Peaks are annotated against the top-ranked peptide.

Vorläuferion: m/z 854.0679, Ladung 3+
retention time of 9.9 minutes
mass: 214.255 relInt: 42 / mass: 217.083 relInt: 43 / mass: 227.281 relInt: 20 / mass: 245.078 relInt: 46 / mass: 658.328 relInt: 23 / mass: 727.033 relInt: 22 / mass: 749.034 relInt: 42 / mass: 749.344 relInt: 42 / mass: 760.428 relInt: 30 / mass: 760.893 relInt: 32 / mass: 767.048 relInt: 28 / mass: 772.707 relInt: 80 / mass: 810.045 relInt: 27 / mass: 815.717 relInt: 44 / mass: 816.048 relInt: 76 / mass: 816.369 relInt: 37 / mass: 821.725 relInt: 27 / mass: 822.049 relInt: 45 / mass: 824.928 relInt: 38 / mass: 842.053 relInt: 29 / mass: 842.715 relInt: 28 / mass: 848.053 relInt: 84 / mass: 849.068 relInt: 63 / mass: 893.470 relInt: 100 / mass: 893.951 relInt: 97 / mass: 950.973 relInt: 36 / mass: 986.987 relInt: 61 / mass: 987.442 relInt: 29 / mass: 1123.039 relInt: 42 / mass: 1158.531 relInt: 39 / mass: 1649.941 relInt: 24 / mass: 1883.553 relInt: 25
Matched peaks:
217.083: a_2
245.078: b_2
749.034: y_21(3+)
760.428: y_14(2+)
772.707: y_22(3+)
815.717: y_23(3+)
816.048: y_23(3+)+i
816.369: y_23(3+)+2i
824.928: y_15(2+)
848.053: precursor-H2O(3+)
893.470: y_16(2+)
950.973: y_17(2+)
1123.039: y_21(2+)
1158.531: y_22(2+)
Candidates:
1. DEAGSEADHEGTHSTKRGHAKSRP (confidence 0.90)
Intensity explained: 53% | Cleavages seen: 7 of 23 | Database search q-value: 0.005 | Observed mass: 2559.182 Da

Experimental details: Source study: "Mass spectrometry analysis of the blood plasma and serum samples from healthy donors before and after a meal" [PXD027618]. Biological source: Homo sapiens. Sample conditions: material: blood serum; clinical group: healthy; extract: endogenous peptides (below 10 kDa ultrafiltrate, C18 desalted). Undigested sample; no protease applied. These spectra were measured on Q Exactive HF.